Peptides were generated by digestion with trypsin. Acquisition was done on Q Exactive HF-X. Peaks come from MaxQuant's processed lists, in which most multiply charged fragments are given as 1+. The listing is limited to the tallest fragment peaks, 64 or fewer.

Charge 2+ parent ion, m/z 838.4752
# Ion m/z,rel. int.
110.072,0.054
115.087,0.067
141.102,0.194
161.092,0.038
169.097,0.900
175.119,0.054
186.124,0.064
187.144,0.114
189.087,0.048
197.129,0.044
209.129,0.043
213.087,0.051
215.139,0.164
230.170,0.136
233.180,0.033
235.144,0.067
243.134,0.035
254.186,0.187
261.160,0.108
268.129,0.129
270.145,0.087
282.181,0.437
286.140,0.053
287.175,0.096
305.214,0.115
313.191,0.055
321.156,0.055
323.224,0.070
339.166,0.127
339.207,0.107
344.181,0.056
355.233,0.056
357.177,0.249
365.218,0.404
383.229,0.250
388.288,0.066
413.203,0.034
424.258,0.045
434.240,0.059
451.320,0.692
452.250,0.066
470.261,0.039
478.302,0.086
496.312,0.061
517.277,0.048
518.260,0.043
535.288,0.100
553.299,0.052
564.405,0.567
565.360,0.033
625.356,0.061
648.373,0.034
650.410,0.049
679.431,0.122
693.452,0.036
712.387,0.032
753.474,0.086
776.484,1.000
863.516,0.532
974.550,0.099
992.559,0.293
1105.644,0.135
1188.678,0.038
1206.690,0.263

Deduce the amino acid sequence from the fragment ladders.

The uncharged mass of the precursor at m/z 838.4752 (2+) is 1674.936 Da.

The y-ion series, read from the C-terminus, with a start of 19.018 (water plus a proton):
y1 451.320: +432.302 = K(+304.21)
y2 564.405: +113.085 = L/I
y3 679.431: +115.026 = D
y4 776.484: +97.053 = P
y5 863.516: +87.032 = S
y6 992.559: +129.043 = E
y7 1105.644: +113.085 = L/I
y8 1206.690: +101.046 = T
Step from the last y ion to MH+: 469.25 = a stretch that the mass alone does not identify

b ions: N-terminus first, starting mass one proton (1.007):
b2 189.087: +188.080 = a gap consistent with G + M, or S + T
b3 286.140: +97.053 = P
b4 357.177: +71.037 = A
b5 470.261: +113.084 = L/I

What the steps support is <188.080>PALTLESPDLK[TMTpro]; they leave the rest open. Any L could be I.

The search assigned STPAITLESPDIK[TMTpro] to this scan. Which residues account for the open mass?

ST weighs 188.080, for the gap of 188.080.
Total: 1674.936 Da calculated, 1674.936 Da from the precursor.

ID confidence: high, 99%
Marked peaks: 141.102 (internal PA-28); 161.092 (a2); 169.097 (internal PA); 187.144 (internal IT-28); 189.087 (b2); 197.129 (internal IT-18); 213.087 (internal PD); 215.139 (internal IT); 243.134 (internal LE); 268.129 (b3-18); 270.145 (internal TPA); 282.181 (internal PAI); 286.140 (b3); 305.214 (intact tag); 339.166 (b4-18); 344.181 (internal TLE); 357.177 (b4); 383.229 (internal TPAI); 413.203 (internal SPDI); 451.320 (y1); 452.250 (b5-18); 470.261 (b5); 496.312 (internal PAITL); 553.299 (b6-18); 564.405 (y2); 625.356 (internal PAITLE); 679.431 (y3); 776.484 (y4); 863.516 (y5); 974.550 (y6-18); 992.559 (y6); 1105.644 (y7); 1188.678 (y8-18); 1206.690 (y8)